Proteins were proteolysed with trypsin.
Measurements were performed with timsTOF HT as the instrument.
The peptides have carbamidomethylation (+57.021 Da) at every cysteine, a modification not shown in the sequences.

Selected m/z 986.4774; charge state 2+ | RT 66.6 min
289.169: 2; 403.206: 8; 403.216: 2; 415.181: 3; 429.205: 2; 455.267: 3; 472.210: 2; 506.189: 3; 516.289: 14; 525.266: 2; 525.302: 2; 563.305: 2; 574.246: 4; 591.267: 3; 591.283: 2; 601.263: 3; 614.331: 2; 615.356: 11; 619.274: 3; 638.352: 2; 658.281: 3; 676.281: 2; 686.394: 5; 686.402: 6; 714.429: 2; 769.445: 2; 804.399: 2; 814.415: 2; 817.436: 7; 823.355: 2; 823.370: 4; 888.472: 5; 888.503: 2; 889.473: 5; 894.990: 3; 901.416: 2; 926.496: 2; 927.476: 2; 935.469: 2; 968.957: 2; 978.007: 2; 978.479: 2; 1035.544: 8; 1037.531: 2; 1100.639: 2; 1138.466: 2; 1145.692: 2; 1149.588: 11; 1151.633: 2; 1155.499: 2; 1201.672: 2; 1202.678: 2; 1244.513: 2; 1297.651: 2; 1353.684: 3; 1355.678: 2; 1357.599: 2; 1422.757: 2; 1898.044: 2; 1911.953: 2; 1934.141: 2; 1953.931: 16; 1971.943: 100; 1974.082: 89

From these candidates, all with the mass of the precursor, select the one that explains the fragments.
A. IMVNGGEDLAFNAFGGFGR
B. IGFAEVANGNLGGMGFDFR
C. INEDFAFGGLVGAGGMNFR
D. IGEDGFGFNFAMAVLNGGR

IGEDGFGFNFAMAVLNGGR, labeled D. b and y ions that find a matching peak: 0 for A, 1 for B, 3 for C and 17 for D.

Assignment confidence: 0.99
What each peak is: {"403.206": "y4", "516.289": "y5", "615.356": "y6", "686.394": "y7", "817.436": "y8", "888.472": "y9", "1035.544": "y10", "1149.588": "y11", "1353.684": "y13", "901.416": "y17++", "415.181": "b4", "472.210": "b5", "619.274": "b6", "676.281": "b7", "823.355": "b8", "1155.499": "b11", "1357.599": "b13", "601.263": "b6-H2O", "658.281": "b7-H2O", "1138.466": "b11-NH3", "1971.943": "prec", "889.473": "y9 isotope"}